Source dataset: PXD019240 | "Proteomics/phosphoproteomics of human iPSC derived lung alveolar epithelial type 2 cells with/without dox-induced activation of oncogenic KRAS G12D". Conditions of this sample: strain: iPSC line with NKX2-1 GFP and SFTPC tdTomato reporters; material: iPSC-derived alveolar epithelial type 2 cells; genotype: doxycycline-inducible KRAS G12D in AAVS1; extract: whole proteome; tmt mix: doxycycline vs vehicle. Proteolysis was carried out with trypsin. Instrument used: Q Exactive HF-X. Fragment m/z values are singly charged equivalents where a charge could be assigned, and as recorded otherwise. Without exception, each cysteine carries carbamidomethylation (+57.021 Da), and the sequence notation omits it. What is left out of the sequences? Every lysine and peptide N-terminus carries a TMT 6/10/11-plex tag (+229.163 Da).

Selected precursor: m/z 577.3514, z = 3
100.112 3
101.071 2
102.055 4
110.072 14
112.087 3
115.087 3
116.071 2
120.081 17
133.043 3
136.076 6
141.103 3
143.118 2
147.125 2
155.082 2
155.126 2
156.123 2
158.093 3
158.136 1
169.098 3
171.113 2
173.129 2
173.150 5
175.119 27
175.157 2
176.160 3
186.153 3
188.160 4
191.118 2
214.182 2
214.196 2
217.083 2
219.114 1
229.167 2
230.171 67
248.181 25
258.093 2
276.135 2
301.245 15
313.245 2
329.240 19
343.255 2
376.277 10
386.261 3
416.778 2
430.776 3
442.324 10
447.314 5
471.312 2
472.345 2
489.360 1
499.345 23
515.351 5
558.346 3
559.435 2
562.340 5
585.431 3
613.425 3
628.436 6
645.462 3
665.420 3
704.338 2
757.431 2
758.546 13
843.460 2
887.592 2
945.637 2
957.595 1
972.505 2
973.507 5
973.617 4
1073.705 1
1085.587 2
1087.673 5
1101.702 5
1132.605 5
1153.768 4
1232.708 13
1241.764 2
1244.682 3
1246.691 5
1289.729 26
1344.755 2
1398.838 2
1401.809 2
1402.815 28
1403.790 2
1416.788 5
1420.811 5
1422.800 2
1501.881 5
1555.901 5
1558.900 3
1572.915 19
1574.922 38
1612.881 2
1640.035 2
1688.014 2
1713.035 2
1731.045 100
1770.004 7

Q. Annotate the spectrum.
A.
- 175.119: y1+ +R
- 645.462: y3+ +LK
- 758.546: y4+ +I
- 887.592: y5+ +E
- 1401.809: y10+
- 329.240: b1+ +V
- 442.324: b2+ +L
- 499.345: b3+ +G
- 843.460: b6+ +PCS
- 972.505: b7+ +E
- 1085.587: b8+ +I
- 158.093: y1-NH3+
- 515.351: y2-NH3+
- 628.436: y3-NH3+
- 957.595: y6-NH3+
- 301.245: a1+
- 102.055: immonium E
- 112.087: immonium R-NH3
- 133.043: immonium C(cam)
- 230.171: cleaved tag

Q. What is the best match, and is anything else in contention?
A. {"VLGPCSEILKR": "very high, 99%"}

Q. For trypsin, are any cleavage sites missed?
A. Count: 1. Location: after K10.